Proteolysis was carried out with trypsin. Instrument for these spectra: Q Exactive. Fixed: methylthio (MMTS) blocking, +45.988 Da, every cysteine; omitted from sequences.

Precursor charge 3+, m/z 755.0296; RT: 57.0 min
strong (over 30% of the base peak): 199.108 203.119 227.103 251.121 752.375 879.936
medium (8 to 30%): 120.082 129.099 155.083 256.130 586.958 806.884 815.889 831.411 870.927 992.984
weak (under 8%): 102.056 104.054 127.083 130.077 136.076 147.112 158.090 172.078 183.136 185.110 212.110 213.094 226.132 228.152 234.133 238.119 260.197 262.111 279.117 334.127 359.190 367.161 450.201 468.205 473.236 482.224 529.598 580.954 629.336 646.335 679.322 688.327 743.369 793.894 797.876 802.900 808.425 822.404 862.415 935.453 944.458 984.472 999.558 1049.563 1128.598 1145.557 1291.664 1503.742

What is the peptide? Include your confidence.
{"FMPEPGTPDYEELKRNPDK": "near certain"}

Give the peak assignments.
- y1, 147.112
- y3, 359.190
- y4, 473.236
- y5, 629.336
- y8, 999.558
- y9, 1128.598
- y10, 1291.664
- y10^2+, 646.335
- y12, 1503.742
- y12^2+, 752.375
- y13^2+, 802.900
- y14^2+, 831.411
- y15^2+, 879.936
- y16^2+, 944.458
- y17^2+, 992.984
- b2, 279.117
- y12-H2O^2+, 743.369
- y13-H2O^2+, 793.894
- y14-H2O^2+, 822.404
- y15-H2O^2+, 870.927
- y16-H2O^2+, 935.453
- y17-NH3^2+, 984.472
- a2, 251.121
- PG internal, 155.083
- TP internal, 199.108
- PE internal, 227.103
- PGT-H2O internal, 238.119
- PGT internal, 256.130
- PEPGT internal, 482.224
- immonium E, 102.056
- immonium M, 104.054
- immonium F, 120.082
- immonium Y, 136.076

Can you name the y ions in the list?
y1, y3, y4, y5, y8, y9, y10, y12, y13, y14, y15, y16 and y17.